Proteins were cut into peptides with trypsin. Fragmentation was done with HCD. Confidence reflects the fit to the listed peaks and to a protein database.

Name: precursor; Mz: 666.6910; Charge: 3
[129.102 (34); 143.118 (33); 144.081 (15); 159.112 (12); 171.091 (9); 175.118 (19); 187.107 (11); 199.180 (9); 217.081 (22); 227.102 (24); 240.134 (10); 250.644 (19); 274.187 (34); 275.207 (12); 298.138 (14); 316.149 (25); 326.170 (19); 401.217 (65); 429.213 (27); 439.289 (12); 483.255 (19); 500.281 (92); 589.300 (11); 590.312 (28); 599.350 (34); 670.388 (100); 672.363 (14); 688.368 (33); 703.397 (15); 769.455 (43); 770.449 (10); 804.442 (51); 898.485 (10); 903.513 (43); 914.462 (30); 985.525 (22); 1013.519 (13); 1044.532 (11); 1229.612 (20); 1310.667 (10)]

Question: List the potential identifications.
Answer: VSEMKLPEVSEVAVPEVR
Confidence: confident, 99%

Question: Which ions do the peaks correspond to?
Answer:
* 159.112 = a2
* 175.118 = y1
* 187.107 = b2
* 217.081 = internal SE
* 227.102 = internal PE
* 250.644 = y4++
* 274.187 = y2
* 298.138 = b3-H2O
* 316.149 = b3
* 326.170 = internal PEV
* 483.255 = y4-NH3
* 500.281 = y4
* 599.350 = y5
* 670.388 = y6
* 688.368 = b6
* 769.455 = y7
* 914.462 = b8
* 985.525 = y9
* 1229.612 = b11
* 1310.667 = b12-H2O